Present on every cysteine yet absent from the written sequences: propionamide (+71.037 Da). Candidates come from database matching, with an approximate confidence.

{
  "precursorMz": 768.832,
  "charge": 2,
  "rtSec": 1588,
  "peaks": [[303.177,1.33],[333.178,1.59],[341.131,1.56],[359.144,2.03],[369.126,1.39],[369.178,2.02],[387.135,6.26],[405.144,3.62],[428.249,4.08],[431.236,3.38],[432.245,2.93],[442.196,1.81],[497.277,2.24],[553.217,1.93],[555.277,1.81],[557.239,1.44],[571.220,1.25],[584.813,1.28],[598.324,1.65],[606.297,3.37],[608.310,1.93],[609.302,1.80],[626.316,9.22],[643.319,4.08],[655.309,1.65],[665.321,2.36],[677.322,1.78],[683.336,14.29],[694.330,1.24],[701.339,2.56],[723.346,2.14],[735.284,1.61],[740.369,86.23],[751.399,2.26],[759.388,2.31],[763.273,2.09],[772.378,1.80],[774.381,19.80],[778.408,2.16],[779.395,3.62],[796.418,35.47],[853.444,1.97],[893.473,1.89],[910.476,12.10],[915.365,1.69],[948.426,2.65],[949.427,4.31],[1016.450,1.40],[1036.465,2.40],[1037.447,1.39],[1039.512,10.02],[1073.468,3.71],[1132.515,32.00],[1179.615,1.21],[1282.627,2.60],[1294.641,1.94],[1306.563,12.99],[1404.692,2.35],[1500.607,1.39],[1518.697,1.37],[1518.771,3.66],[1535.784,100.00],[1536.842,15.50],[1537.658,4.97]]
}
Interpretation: ETCPSCPACVDAK
Reliability: almost certain, 99%
Alternatives: none
Formula: C61H101N17O23S3
Calculated mass: 1535.6418 Da
Intensity explained: 20%
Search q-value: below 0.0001
Protein: Rho GTPase-activating protein 35 (ARHGAP35, Q9NRY4)
Labelled peaks:
mz,ion
333.178,y3
387.135,b3-H2O
405.144,b3
432.245,y4
571.220,b5-H2O
606.297,y5
677.322,y6
735.284,a6
763.273,b6
774.381,y7
948.426,y8
1132.515,y10
1306.563,y11

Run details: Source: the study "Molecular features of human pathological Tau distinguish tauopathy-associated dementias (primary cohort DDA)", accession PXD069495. Sample origin: Homo sapiens. Conditions of this sample: material: cerebral cortex; clinical group: chronic traumatic encephalopathy; extract: sarkosyl-insoluble fraction. Cleaved with trypsin. MS used: timsTOF Pro.